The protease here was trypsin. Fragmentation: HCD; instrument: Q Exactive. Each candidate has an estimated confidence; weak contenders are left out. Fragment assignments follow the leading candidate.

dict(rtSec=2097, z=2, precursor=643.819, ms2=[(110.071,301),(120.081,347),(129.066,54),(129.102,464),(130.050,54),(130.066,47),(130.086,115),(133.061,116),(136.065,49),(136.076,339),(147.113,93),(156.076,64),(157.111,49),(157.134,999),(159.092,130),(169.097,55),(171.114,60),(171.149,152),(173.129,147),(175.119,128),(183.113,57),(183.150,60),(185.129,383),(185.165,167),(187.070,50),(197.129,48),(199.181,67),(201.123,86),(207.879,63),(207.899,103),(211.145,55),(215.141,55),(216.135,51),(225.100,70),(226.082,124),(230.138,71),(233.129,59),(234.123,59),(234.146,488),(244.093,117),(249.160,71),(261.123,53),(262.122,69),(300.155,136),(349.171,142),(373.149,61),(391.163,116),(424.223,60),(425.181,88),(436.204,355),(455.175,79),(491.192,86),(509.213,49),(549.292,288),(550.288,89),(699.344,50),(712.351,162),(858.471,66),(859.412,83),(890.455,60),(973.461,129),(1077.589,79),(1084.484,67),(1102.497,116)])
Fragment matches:
ion	m/z
Imm-F	120.081
y1-H2O	129.102
y1-NH3	130.086
Imm-Y	136.076
y1	147.113
a2	157.134
internal-IS-CO	173.129
internal-IS-H2O	183.113
b2	185.129
internal-IS	201.123
y2-H2O	216.135
internal-EN-H2O	226.082
y2	234.146
internal-EN	244.093
y3	349.171
internal-ENF-H2O	373.149
internal-ENF	391.163
internal-FYI	424.223
internal-NFY	425.181
y4	436.204
y5	549.292
y6	712.351
y7	859.412
y8	973.461
y9-H2O	1084.484
y9	1102.497
Ranking:
#1 AIENFYISN(+0.98)SK: confident
PTMs: deamidation on N9; Formula: C58H87N13O20; Calculated monoisotopic mass: 1285.6190 Da; Matched intensity: 64%; Bonds covered: 9 of 10; Precursor neutral mass: 1285.623 Da; Residues the ladder does not order: A1-I2